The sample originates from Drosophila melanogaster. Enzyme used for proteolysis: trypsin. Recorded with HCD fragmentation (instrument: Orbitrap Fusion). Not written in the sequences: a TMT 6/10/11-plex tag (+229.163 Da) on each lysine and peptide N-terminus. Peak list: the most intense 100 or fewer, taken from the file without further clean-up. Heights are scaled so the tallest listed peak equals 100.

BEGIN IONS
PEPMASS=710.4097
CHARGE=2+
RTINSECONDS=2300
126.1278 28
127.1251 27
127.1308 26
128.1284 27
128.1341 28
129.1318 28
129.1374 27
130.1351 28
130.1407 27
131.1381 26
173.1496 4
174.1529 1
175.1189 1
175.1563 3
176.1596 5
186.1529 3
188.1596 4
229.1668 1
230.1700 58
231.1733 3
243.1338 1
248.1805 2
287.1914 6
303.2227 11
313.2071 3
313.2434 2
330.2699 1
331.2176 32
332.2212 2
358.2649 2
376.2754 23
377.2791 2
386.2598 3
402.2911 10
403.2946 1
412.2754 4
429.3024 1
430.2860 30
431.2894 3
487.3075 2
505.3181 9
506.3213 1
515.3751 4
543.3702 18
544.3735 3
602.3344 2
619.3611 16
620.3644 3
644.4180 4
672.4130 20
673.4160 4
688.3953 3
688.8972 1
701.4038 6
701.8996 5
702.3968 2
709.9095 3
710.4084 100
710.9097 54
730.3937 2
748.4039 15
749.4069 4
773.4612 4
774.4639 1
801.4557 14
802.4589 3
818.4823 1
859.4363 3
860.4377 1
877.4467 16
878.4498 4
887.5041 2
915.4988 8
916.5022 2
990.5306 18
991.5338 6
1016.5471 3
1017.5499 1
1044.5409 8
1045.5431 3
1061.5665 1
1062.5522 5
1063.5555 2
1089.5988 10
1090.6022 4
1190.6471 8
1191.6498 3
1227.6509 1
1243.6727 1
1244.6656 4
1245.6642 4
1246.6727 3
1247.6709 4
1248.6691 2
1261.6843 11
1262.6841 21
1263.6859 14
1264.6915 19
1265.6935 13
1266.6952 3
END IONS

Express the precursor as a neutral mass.
From (m/z − 1.00728) × 2 we get 1418.805 Da.

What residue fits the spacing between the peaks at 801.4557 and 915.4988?
Taking the difference yields 114.0431, in agreement with asparagine (N), residue mass 114.0429.

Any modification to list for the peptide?
No reportable modification.

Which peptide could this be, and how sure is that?
- TVLEENEK (confident)

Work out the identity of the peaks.
prec 2+ at 710.4084, intact tag at 230.1700, prec 2+ M+1 at 710.9097, b(1) at 331.2176, b(2) at 430.2860, tag reporter at 129.1318, tag reporter at 130.1351, tag reporter at 128.1341, tag reporter at 126.1278, tag reporter at 129.1374, tag reporter at 128.1284, tag reporter at 127.1251, tag reporter at 130.1407, tag reporter at 127.1308, tag reporter at 131.1381, y(1) at 376.2754, b(4) at 672.4130, b(3) at 543.3702, y(6) at 990.5306, y(5) at 877.4467, y(3) at 619.3611, y(4) at 748.4039, b(5) at 801.4557, a(1) at 303.2227, a(2) at 402.2911, y(7) at 1089.5988, y(2) at 505.3181, b(6) at 915.4988, b(7) at 1044.5409, y(6) M+1 at 991.5338, prec-H2O 2+ at 701.4038, prec-H2O 2+ M+1 at 701.8996, b(4) M+1 at 673.4160, b(2)-H2O at 412.2754, a(4) at 644.4180, y(5) M+1 at 878.4498, y(7) M+1 at 1090.6022, a(3) at 515.3751, y(4) M+1 at 749.4069, a(5) at 773.4612, b(2) M+1 at 431.2894, b(5) M+1 at 802.4589, intact tag M+1 at 231.1733, y(5)-H2O at 859.4363, a(7) at 1016.5471, b(3) M+1 at 544.3735, y(3) M+1 at 620.3644, b(7) M+1 at 1045.5431, y(4)-H2O at 730.3937, b(6) M+1 at 916.5022, b(1) M+1 at 332.2212, y(1) M+1 at 377.2791, y(3)-NH3 at 602.3344, y(2)-H2O at 487.3075, prec-H2O 2+ M+2 at 702.3968, a(6) at 887.5041, y(1)-H2O at 358.2649, y(2) M+1 at 506.3213, y(5)-H2O M+1 at 860.4377, a(2) M+1 at 403.2946, a(7) M+1 at 1017.5499, internal LE at 243.1338, a(5) M+1 at 774.4639

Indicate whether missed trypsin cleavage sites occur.
No site was missed.

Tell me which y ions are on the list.
y1, y2, y3, y4, y5, y6 and y7.

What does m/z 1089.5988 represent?
It is y(7) at m/z 1089.5988: the last 7 residues (VLEENEK), charge 1+.